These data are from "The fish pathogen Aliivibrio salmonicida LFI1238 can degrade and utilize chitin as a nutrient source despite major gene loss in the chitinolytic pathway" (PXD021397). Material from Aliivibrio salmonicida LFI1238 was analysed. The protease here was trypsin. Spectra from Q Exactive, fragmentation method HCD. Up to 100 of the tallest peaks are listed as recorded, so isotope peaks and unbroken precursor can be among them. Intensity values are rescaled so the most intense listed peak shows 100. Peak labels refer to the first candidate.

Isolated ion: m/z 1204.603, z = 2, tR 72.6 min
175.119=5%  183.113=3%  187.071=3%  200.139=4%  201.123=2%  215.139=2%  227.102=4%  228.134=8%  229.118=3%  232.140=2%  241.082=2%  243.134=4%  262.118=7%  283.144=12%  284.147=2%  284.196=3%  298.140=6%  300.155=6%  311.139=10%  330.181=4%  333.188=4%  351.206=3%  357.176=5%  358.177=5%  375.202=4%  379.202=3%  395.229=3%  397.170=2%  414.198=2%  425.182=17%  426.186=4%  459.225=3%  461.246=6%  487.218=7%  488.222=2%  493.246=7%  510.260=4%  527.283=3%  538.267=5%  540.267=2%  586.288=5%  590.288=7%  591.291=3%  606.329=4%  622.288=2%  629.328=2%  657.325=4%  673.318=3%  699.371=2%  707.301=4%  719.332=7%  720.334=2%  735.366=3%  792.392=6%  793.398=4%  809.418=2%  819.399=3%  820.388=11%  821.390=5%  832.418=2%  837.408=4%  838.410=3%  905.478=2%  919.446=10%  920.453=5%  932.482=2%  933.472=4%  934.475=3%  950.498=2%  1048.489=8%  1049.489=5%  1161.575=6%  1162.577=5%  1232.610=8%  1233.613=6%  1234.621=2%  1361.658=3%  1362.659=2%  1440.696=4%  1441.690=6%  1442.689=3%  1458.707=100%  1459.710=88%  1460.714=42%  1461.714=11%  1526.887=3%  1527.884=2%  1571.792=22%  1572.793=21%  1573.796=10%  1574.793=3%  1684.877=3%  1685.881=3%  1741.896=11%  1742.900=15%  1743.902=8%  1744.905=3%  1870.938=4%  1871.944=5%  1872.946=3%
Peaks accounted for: y13 at 1458.707, y13 13C at 1459.710, y13 13C2 at 1460.714, y14 at 1571.792, y14 13C at 1572.793, b3 at 425.182, y16 13C at 1742.900, a2 at 283.144, y13 13C3 at 1461.714, y16 at 1741.896, b7-NH3 at 820.388, y14 13C2 at 1573.796, y8 at 919.446, b2 at 311.139, y11 at 1232.610, internal-NL at 228.134, y9 at 1048.489, y16 13C2 at 1743.902, y5 at 590.288, internal-FN at 262.118, y6 at 719.332, internal-PEA at 298.140, internal-LEG at 300.155, y4 at 461.246, y11 13C at 1233.613, y13-NH3 at 1441.690, y10 at 1161.575, b7-NH3 13C at 821.390, y8 13C at 920.453, y1 at 175.119, y10 13C at 1162.577, internal-NLE at 357.176, y9 13C at 1049.489, y17 13C at 1871.944, b4 at 538.267, internal-PE at 227.102, internal-NL-CO at 200.139, internal-FNL at 375.202, b8-NH3 at 933.472, b7 at 837.408, b3 13C at 426.186, y3 at 333.188, internal-LE at 243.134, y13-H2O at 1440.696, y17 at 1870.938, b6-NH3 at 707.301, b8-NH3 13C at 934.475, y13-NH3 13C at 1442.689, y15 13C at 1685.881, internal-GLL at 284.196, y14 13C3 at 1574.793, internal-EG at 187.071, y17 13C2 at 1872.946, b7-H2O at 819.399, y16 13C3 at 1744.905, y5 13C at 591.291, y12 at 1361.658, y15 at 1684.877, internal-SI-H2O at 183.113, b7 13C at 838.410, internal-SI at 201.123, a7 at 809.418, a2 13C at 284.147, y12 13C at 1362.659, y7 at 832.418, b8-H2O at 932.482, internal-NLEG at 414.198, y2 at 232.140, y11 13C2 at 1234.621, y6 13C at 720.334, b8 at 950.498, internal-PEAIE at 540.267, internal-LE-CO at 215.139
Top hit: YFNLEGLLPEAIESIEEQTGR
Assignment confidence: near certain, 99%
Lower-ranked matches: none in contention
Modifications: none | Monoisotopic mass: 2407.1907 Da | Share of listed intensity explained: 87% | Bonds covered: 19 of 20 | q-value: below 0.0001 | Precursor neutral mass: 2407.191 Da | Stretches of unproven order: Y1-F2